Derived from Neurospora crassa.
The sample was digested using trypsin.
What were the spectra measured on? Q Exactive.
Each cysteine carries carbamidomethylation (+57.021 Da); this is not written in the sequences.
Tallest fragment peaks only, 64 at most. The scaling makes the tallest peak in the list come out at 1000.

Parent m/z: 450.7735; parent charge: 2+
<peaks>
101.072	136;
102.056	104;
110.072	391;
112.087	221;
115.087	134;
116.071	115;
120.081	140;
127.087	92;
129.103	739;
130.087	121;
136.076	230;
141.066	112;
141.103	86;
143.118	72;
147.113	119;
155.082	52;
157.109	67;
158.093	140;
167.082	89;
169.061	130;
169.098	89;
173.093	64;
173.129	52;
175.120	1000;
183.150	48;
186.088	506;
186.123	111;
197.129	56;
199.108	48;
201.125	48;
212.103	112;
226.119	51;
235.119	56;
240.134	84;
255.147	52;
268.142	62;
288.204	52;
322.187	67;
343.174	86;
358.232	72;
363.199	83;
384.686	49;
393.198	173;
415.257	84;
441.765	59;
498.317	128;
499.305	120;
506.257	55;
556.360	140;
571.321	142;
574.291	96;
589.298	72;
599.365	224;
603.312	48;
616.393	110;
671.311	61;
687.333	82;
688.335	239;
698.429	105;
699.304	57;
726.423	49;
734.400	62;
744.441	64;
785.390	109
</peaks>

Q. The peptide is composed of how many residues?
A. Length: 8 residues.

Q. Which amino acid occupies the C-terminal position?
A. Arginine (R).

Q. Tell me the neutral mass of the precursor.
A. Taking the proton mass 1.00728 off the m/z and then multiplying by 2 gives 899.532 Da.

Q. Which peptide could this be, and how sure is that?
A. ANVTALRR [almost certain, 98%]

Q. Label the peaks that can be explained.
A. 175.120: y(1), 616.393: y(5), 358.232: y(6)++, 415.257: y(7)++, 186.088: b(2), 726.423: b(7), 157.109: y(1)-H2O, 498.317: y(4)-NH3, 599.365: y(5)-NH3, 698.429: y(6)-NH3, 169.061: b(2)-NH3, 158.093: a(2), 441.765: prec-H2O++, 112.087: immonium R-NH3